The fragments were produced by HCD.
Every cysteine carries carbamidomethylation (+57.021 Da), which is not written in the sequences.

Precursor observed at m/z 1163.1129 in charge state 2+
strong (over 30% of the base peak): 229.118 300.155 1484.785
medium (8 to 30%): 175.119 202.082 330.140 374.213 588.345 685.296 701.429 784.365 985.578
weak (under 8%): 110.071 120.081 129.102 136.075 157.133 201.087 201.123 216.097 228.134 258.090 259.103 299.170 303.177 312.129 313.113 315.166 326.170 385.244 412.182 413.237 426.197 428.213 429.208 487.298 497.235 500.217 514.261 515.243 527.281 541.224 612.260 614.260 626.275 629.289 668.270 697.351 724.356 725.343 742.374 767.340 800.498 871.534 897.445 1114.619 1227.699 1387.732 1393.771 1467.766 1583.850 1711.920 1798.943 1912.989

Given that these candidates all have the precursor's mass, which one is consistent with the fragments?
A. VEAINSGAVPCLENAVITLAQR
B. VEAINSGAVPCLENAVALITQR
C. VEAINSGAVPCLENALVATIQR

The answer is A, VEAINSGAVPCLENAVITLAQR. b and y ions that find a matching peak: 22 for A, 19 for B and 19 for C.

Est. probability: 99%
Ion assignments: 175.119: y1, 303.177: y2, 374.213: y3, 487.298: y4, 588.345: y5, 701.429: y6, 800.498: y7, 871.534: y8, 985.578: y9, 1114.619: y10, 1227.699: y11, 1387.732: y12, 1484.785: y13, 1583.850: y14, 1711.920: y16, 1798.943: y17, 1912.989: y18, 229.118: b2, 300.155: b3, 413.237: b4, 527.281: b5, 742.374: b8, 1467.766: y13-17, 724.356: b8-18, 725.343: b8-17, 201.123: a2, 385.244: a4, 201.087: internal-EA, 202.082: internal-NS, 216.097: internal-SGA, 228.134: internal-IN, 258.090: internal-PC, 259.103: internal-NSG, 299.170: internal-AIN, 315.166: internal-INS, 330.140: internal-NSGA, 428.213: internal-EAIN, 500.217: internal-PCLE, 614.260: internal-PCLEN, 685.296: internal-PCLENA